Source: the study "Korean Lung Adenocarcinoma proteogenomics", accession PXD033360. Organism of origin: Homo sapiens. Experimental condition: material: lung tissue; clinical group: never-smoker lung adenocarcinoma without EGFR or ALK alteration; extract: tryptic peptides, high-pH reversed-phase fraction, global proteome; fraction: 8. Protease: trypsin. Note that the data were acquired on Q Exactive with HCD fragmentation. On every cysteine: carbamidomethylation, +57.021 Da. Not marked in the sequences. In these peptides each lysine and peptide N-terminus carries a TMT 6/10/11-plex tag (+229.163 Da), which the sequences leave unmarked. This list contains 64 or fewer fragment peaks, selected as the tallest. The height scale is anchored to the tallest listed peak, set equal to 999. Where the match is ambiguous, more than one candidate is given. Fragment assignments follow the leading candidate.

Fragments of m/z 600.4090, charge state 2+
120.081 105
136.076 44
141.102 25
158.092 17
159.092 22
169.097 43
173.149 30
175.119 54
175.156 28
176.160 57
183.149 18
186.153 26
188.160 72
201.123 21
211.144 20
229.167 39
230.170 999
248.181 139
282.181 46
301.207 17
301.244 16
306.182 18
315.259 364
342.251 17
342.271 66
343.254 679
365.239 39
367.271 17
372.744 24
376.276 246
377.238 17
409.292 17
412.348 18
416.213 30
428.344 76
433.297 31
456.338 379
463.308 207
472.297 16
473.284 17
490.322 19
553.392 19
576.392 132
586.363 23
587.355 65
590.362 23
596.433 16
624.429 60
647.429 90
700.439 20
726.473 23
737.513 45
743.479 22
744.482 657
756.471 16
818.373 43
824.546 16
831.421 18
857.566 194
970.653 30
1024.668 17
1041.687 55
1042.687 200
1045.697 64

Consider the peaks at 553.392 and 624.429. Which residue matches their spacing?
For a gap of 71.037, the match is alanine (A), with residue mass 71.037.

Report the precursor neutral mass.
Using (m/z − 1.00728) × 2, the mass is 1198.803 Da.

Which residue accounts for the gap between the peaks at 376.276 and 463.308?
Measured gap 87.032 versus residue mass 87.032: a match to serine (S).

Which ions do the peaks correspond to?
141.102,internal PA-CO
169.097,internal PA
183.149,internal LP-CO
201.123,internal LS
211.144,internal LP
230.170,intact tag
282.181,internal LPA
315.259,a1
343.254,b1
372.744,y5++
376.276,y1
428.344,a2
456.338,b2
463.308,y2
553.392,b3
576.392,y3
596.433,a4
624.429,b4
647.429,y4
726.473,y5-H2O
737.513,b5
744.482,y5
824.546,b6
857.566,y6

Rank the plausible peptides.
1. ILPALSK [high]